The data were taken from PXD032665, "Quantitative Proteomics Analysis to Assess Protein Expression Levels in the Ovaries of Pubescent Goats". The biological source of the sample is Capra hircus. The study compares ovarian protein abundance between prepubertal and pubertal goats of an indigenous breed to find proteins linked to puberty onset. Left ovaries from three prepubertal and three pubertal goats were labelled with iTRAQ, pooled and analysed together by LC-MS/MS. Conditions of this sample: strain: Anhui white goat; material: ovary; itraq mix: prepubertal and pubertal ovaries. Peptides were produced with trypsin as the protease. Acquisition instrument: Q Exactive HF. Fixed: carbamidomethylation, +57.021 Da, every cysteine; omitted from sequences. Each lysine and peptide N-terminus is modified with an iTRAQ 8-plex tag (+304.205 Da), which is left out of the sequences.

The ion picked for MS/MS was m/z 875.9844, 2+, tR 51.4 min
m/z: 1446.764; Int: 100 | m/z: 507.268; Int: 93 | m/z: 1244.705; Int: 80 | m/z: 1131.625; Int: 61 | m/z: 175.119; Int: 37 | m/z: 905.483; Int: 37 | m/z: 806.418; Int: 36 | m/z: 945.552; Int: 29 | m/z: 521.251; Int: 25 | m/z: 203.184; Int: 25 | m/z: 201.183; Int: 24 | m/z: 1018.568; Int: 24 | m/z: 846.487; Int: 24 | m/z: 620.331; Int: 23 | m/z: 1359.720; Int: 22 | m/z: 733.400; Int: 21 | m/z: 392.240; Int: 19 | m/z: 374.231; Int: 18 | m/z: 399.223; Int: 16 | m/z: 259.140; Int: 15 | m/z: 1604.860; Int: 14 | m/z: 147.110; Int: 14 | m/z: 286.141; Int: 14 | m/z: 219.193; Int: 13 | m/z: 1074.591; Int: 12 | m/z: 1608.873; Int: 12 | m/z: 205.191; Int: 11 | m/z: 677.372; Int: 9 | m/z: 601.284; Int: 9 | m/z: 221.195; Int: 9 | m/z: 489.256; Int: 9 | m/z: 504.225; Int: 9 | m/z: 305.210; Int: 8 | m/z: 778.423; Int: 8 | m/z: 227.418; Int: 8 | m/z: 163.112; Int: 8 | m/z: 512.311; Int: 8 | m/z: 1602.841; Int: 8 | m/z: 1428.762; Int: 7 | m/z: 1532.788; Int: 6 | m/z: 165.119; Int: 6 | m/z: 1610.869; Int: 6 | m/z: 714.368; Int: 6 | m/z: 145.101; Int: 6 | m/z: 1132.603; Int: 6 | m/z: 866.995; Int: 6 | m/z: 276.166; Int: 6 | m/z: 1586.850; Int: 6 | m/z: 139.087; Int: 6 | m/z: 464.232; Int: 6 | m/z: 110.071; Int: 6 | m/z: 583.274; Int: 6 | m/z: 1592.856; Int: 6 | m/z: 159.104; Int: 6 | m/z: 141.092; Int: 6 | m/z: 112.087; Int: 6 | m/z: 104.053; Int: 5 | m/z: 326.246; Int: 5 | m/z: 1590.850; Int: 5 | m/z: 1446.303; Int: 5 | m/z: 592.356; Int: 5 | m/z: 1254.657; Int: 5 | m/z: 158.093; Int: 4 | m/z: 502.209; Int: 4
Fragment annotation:
507.268,b_2
1244.705,y_12
1131.625,y_11
175.119,y_1
905.483,b_6
806.418,b_5
945.552,y_9
521.251,y_5
1018.568,b_7
846.487,y_8
1359.720,y_13
733.400,y_7
392.240,b_1
399.223,int. IGEV
259.140,y_2-NH3
286.141,int. DIG
1074.591,y_10
677.372,b_4
489.256,b_2-H2O
504.225,y_5-NH3
305.210,intact tag
778.423,a_5
866.995,parent-H2O++
276.166,y_2
464.232,y_4
112.087,immonium R-NH3
104.053,immonium M
326.246,int. VIL
592.356,a_3
158.093,y_1-NH3
Peptide: SDIGEVILVGGMTR
Confidence: firm
PTMs: only the fixed ones
Chemical formula: C68[13C]7H131N20[15N]O24S
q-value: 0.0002
Order taken from the database: L8-V9, G11-M12